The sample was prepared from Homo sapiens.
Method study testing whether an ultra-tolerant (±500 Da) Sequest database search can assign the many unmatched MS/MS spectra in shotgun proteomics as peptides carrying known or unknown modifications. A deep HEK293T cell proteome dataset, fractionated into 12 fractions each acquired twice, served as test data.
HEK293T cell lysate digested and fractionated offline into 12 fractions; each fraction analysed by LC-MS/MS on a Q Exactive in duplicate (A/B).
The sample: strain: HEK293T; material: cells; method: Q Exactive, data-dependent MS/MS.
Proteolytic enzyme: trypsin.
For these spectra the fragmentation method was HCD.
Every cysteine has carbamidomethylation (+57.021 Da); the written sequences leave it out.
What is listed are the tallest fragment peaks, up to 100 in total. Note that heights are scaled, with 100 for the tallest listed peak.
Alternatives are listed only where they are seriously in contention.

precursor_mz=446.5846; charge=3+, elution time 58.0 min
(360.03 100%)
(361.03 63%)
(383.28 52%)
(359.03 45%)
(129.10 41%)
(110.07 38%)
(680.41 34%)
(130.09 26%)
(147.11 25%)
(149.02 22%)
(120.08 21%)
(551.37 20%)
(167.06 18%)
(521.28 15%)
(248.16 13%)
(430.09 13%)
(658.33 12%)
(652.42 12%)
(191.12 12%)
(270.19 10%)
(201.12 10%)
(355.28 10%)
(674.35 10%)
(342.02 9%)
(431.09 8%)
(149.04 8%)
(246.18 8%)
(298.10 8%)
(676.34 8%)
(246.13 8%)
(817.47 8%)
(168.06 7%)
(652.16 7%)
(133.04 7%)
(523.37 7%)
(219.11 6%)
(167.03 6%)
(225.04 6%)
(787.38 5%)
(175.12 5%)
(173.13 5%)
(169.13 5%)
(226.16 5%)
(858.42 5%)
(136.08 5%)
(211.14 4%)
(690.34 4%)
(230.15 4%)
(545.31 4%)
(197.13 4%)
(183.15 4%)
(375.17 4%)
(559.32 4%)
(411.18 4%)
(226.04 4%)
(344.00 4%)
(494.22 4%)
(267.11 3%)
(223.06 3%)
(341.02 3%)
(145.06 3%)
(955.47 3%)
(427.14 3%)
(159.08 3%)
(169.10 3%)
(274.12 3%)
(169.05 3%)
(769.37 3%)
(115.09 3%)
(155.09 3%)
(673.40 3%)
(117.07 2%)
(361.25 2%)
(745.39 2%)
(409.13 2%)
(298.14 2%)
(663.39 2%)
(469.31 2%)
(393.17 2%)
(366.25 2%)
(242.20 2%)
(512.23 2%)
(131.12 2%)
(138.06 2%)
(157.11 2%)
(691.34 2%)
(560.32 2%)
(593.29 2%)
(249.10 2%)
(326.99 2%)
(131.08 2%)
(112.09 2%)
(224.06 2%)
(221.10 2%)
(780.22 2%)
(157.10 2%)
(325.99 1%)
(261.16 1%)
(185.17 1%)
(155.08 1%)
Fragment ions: {"y1": 147.11, "y2": 248.16, "y3": 361.25, "y4": 521.28, "y5": 658.33, "y6": 787.38, "y7": 858.42, "y8": 955.47, "b2": 270.19, "b3": 383.28, "b5": 551.37, "b6": 680.41, "b7": 817.47, "y1-H2O": 129.10, "y1-NH3": 130.09, "y2-H2O": 230.15, "y6-H2O": 769.37, "b3-NH3": 366.25, "b6-NH3": 663.39, "a2": 242.20, "a3": 355.28, "a5": 523.37, "a6": 652.42, "int(PAE)": 298.14, "int(CIT)": 375.17, "int(EHC-H2O)": 409.13, "int(EHC)": 427.14, "int(HCIT)": 512.23, "Imm-H": 110.07, "Imm-R-NH3": 112.09, "Imm-C(cam)": 133.04}
Suggested sequence: RLLPAEHCITK
Assignment confidence: 0.99
Formula: C58H100N18O16S; Bond coverage: 9 of 10